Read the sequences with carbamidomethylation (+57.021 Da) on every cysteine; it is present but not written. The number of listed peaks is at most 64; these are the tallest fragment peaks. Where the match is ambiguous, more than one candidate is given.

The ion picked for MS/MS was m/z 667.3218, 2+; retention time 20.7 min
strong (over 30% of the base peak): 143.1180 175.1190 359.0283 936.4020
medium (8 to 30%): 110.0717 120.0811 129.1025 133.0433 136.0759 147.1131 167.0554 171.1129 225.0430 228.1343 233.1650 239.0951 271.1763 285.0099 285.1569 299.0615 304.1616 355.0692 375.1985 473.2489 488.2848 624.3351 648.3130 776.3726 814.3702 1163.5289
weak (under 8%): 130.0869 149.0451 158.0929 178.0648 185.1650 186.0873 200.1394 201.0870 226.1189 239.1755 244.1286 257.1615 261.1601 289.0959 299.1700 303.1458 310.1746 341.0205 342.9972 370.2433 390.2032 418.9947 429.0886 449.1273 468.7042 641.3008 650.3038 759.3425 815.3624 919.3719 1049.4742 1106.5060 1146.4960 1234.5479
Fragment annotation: {"y1 +R": 175.1190, "y2 +E": 304.1616, "y3 +A": 375.1985, "y4 +L": 488.2848, "y5 +C": 648.3130, "y6 +Q": 776.3726, "y7 +C": 936.4020, "y7(2+)": 468.7042, "y9 +GI": 1106.5060, "y10 +G": 1163.5289, "b2 +VA": 171.1129, "b3 +G": 228.1343, "b4 +G": 285.1569, "y1-NH3": 158.0929, "y6-NH3": 759.3425, "y7-NH3": 919.3719, "y10-NH3": 1146.4960, "a2": 143.1180, "a3": 200.1394, "a4": 257.1615, "internal AGG": 186.0873, "internal AE": 201.0870, "internal CQ": 289.0959, "internal AGGI": 299.1700, "internal CQC": 449.1273, "Imm-C(cam)": 133.0433}
Leading candidate: VAGGICQCLAER (99%)
Modifications: only the fixed ones | Chemical formula: C53H92N18O18S2 | Monoisotopic mass: 1332.6278 Da | Error: +0.9 ppm | Share of listed intensity explained: 46% | Order not fixed by the main ion series: V1-A2

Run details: The sample was taken from Homo sapiens. The sample: material: lung tissue; clinical group: adjacent non-tumor lung; method: label-free LC-MS/MS, Q Exactive, basic reversed-phase fractionation; fraction: bRPLC fraction 12. The peptide ions were fragmented by HCD.